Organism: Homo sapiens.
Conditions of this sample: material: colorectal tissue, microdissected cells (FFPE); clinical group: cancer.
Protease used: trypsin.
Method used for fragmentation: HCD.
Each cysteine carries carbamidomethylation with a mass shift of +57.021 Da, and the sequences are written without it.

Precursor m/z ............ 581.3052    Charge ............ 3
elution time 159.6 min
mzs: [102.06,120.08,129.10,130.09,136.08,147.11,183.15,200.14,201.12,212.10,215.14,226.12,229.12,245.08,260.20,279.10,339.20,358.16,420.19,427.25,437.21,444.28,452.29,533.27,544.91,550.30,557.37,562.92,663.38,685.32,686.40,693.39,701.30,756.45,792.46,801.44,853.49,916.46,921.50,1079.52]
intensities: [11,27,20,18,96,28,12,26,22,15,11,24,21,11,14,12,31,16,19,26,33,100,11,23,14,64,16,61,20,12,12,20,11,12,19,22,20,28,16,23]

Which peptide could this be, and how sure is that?
PNPQLIYDDEIPSLK - high

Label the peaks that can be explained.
{"147.11": "y1", "260.20": "y2", "444.28": "y4", "557.37": "y5", "686.40": "y6", "801.44": "y7", "916.46": "y8", "1079.52": "y9", "212.10": "b2", "437.21": "b4", "550.30": "b5", "663.38": "b6", "129.10": "y1-H2O", "130.09": "y1-NH3", "427.25": "y4-NH3", "420.19": "b4-NH3", "533.27": "b5-NH3", "201.12": "SL internal", "226.12": "PQ internal", "245.08": "DE internal", "279.10": "YD internal", "339.20": "PQL internal", "358.16": "DEI internal", "452.29": "PQLI internal", "102.06": "immonium E", "136.08": "immonium Y"}

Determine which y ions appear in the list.
y1, y2, y4, y5, y6, y7, y8 and y9.

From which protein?
Exosome complex exonuclease RRP44 (DIS3, Q9Y2L1), residues 881 to 895.

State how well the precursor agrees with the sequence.
Error +0.2 ppm vs. calculated m/z 581.3051.

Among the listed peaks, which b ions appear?
b2, b4, b5 and b6.